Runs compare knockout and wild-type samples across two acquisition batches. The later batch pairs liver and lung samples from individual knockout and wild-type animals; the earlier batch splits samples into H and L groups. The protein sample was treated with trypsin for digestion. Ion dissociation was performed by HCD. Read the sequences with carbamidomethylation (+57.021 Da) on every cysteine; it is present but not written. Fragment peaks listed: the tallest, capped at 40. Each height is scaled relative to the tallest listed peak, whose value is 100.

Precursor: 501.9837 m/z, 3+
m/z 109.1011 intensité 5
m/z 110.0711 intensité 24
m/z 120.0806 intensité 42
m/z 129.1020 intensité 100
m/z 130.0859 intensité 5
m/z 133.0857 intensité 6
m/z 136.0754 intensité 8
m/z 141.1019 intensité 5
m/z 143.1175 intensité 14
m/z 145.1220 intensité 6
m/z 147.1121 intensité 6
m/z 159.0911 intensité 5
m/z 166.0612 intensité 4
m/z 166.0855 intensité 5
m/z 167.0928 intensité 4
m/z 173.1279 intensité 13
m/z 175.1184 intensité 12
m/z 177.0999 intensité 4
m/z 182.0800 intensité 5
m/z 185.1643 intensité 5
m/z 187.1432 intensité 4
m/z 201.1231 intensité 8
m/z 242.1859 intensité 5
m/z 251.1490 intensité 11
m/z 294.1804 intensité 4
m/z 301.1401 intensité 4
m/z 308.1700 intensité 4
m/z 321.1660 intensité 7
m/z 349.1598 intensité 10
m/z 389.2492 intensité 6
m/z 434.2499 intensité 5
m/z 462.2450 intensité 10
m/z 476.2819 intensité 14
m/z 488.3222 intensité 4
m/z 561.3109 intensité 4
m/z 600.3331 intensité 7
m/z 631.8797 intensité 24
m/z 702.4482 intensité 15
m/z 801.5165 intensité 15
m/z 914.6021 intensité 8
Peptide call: LKPGGHLVTLVTLR (high)
Formula: C69H122N20O17; Monoisotopic mass: 1502.9297 Da; Precursor mass error: -0.3 ppm; Measured neutral mass: 1502.929 Da; Order taken from the database: L1-K2, P3-H6, T9-L10, T12-L13
Matched peaks:
631.8797	y12++
110.0711	imm H
801.5165	y7
702.4482	y6
175.1184	y1
462.2450	internal PGGHL
349.1598	internal PGGH
914.6021	y8
389.2492	y3
242.1859	b2
561.3109	internal PGGHLV
308.1700	internal GHL
488.3222	y4